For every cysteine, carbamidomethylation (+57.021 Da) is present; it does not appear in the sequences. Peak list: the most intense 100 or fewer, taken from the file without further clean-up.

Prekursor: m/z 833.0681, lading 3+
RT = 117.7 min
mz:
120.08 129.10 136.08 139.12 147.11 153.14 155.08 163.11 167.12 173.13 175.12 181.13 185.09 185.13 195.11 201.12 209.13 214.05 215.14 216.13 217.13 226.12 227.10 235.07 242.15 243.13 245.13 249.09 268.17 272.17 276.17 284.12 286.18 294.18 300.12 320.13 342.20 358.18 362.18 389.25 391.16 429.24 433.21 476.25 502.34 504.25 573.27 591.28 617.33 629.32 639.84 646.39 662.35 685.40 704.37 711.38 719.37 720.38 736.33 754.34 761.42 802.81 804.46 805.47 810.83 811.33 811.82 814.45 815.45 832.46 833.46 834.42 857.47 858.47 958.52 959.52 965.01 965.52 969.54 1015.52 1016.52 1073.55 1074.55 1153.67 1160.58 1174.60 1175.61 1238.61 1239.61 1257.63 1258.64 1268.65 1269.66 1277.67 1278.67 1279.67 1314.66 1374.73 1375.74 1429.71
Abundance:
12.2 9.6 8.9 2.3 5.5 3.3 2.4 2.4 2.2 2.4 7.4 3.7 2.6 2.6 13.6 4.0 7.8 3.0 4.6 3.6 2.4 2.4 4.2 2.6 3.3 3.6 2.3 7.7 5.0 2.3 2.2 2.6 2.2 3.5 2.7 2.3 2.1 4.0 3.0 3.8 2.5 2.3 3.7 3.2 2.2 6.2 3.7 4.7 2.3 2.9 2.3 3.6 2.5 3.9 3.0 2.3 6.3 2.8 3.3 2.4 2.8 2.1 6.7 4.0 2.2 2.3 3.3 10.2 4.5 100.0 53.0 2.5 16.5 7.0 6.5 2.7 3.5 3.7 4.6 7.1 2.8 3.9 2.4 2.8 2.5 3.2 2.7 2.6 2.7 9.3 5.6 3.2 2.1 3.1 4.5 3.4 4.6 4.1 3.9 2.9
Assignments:
175.12 y1 +R
276.17 y2 +T
389.25 y3 +L
502.34 y4 +I
857.47 y7 +PEE
429.24 y7++
958.52 y8 +T
1073.55 y9 +D
1160.58 y10 +S
1257.63 y11 +P
629.32 y11++
1314.66 y12 +G
249.09 b2 +TM[Oxidation]
362.18 b3 +L
433.21 b4 +A
754.34 b7 +GYT
1239.61 y11-H2O
185.09 b2-CH4SO
736.33 b7-H2O
242.15 internal LAG
300.12 internal PSD
120.08 Imm-F
136.08 Imm-Y
858.47 y7 M+1
959.52 y8 M+1
1074.55 y9 M+1
1258.64 y11 M+1
Suggested sequence: TM[Oxidation]LAGYTPFANGPSDTPEEILTR (high, 99%)
Mods: oxidation on M2; Elemental formula: C109H169N27O38S; Monoisotopic mass: 2496.1843 Da; Matched intensity: 24%; Protein's organism: Homo sapiens; Measured neutral mass: 2496.182 Da; Order taken from the database: T1-M2, G5-T7, P8-N11, P17-E19

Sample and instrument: Sample organism: Homo sapiens. Digestion of the proteins employed trypsin. Which instrument and fragmentation? Q Exactive HF and HCD.